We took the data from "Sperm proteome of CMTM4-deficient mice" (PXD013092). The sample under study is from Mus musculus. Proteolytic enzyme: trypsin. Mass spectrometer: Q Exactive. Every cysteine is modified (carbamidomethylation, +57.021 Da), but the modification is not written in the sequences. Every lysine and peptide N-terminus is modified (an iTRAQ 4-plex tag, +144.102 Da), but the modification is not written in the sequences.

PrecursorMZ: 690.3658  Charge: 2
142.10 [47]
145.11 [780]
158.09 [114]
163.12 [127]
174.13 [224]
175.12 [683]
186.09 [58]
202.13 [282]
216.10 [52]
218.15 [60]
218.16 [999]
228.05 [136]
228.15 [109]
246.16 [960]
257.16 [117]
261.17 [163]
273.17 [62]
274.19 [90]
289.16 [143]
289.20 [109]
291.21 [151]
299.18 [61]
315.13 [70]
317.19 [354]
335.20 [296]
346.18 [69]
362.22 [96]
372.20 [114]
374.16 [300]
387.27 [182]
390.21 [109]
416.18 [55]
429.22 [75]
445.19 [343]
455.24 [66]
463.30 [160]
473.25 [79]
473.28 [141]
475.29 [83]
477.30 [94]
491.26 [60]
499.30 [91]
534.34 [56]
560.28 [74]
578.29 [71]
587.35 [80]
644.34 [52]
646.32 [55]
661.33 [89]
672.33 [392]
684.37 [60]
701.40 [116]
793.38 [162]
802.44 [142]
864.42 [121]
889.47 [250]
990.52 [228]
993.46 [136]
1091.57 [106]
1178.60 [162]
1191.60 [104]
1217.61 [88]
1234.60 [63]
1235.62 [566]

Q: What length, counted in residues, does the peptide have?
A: Residue count: 12.

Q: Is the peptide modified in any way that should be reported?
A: No.

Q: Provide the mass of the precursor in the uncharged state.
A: 1378.717 Da = 2 × (m/z − 1.00728).

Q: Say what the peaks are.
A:
- y1 +R, 175.12
- y2 +V, 274.19
- y3 +I, 387.27
- y5 +AE, 587.35
- y6 +N, 701.40
- y7 +T, 802.44
- y8 +S, 889.47
- y9 +T, 990.52
- y10 +T, 1091.57
- y11 +S, 1178.60
- b1 +G, 202.13
- b2 +S, 289.16
- b3 +T, 390.21
- b4 +T, 491.26
- b5 +S, 578.29
- b7 +TN, 793.38
- b8 +A, 864.42
- b9 +E, 993.46
- y1-NH3, 158.09
- y2-NH3, 257.16
- y6-NH3, 684.37
- b3-H2O, 372.20
- b4-H2O, 473.25
- b5-H2O, 560.28
- b6-H2O, 661.33
- a1, 174.13
- a2, 261.17
- a3, 362.22
- internal NAE, 315.13
- internal TNAE, 416.18
- intact tag, 145.11

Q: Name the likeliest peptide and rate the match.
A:
#1 GSTTSTNAEIVR | 0.99